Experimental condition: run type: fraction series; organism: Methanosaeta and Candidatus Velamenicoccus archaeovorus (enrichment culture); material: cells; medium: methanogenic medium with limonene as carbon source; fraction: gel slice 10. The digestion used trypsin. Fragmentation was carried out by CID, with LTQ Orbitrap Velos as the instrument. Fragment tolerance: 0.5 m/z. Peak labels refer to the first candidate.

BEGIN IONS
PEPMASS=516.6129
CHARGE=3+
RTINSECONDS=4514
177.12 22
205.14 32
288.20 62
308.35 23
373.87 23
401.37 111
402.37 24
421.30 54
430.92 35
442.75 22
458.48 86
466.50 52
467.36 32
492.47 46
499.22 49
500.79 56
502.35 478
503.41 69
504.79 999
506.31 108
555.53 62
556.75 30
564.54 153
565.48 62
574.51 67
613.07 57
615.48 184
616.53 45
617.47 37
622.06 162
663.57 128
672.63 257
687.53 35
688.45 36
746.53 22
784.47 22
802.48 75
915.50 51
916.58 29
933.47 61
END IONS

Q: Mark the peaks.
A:
y3+ 401.37
y4+ 502.35
y5+ 615.48
y5++ 308.35
y6+ 746.53
y6++ 373.87
y7++ 430.92
y8++ 466.50
y10++ 564.54
y12++ 672.63
b2+ 205.14
b4+ 421.30
b7+ 688.45
b8+ 802.48
b9+ 933.47
b11++ 574.51
b13++ 687.53
y12-H2O++ 663.57
b8-H2O+ 784.47
b9-H2O+ 915.50
b9-H2O++ 458.48
a2+ 177.12
y11++ or b12-H2O++ 622.06
y3+ 13C 402.37
y4+ 13C 503.41
y5+ 13C 616.53
b9-H2O+ 13C 916.58

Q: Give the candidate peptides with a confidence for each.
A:
- GFTDPVANMLTLIR, probability 0.99

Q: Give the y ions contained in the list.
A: y3, y4, y5, y6, y7, y8, y10 and y12.

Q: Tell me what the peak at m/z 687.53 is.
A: Peak m/z 687.53 -> b13++: the first 13 residues (GFTDPVANMLTLI), charge 2+.

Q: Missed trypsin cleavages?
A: Zero.